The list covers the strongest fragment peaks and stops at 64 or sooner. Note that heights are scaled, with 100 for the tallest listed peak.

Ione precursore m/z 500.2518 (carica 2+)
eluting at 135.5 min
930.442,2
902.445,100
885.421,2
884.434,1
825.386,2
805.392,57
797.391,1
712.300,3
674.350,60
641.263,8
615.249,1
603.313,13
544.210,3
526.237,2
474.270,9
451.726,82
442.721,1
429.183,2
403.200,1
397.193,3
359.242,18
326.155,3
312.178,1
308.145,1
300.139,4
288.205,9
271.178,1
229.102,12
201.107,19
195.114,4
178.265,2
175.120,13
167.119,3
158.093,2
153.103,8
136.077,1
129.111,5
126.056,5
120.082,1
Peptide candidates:
1. PPMAEDALR - 99%
Elemental formula: C42H70N12O14S | Calculated monoisotopic mass: 998.4855 Da | Error: +3.5 ppm | Share of listed intensity explained: 95% | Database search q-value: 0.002 | From protein: Protein FixA (RHE_PD00224, Q8KIN8) | Position in protein: 63-71 | Observed mass: 998.489 Da
Fragment annotation: y_1 = 175.120 | y_2 = 288.205 | y_3 = 359.242 | y_4 = 474.270 | y_5 = 603.313 | y_6 = 674.350 | y_7 = 805.392 | y_7^2 = 403.200 | y_8 = 902.445 | y_8^2 = 451.726 | b_2 = 195.114 | b_3 = 326.155 | b_4 = 397.193 | b_5 = 526.237 | b_6 = 641.263 | b_7 = 712.300 | b_8 = 825.386 | y_1-NH3 = 158.093 | y_2-NH3 = 271.178 | y_8-H2O = 884.434 | y_8-NH3 = 885.421 | y_8-H2O^2 = 442.721 | b_3-H2O = 308.145 | a_2 = 167.119 | a_8 = 797.391 | int PM-CO = 201.107 | int PM = 229.102 | int PMA = 300.139 | int PMAE = 429.183 | int PMAED = 544.210 | int PMAEDA = 615.249

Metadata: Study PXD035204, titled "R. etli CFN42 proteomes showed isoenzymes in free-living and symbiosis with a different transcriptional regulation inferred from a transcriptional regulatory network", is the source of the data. Material from Rhizobium etli CFN 42 was analysed. Recorded for this sample: strain: CFN42; material: bacteroids from root nodules; setting: symbiosis with Phaseolus vulgaris; time: 18 days post-inoculation. The protease here was trypsin. Instrument: LTQ (fragmentation by HCD).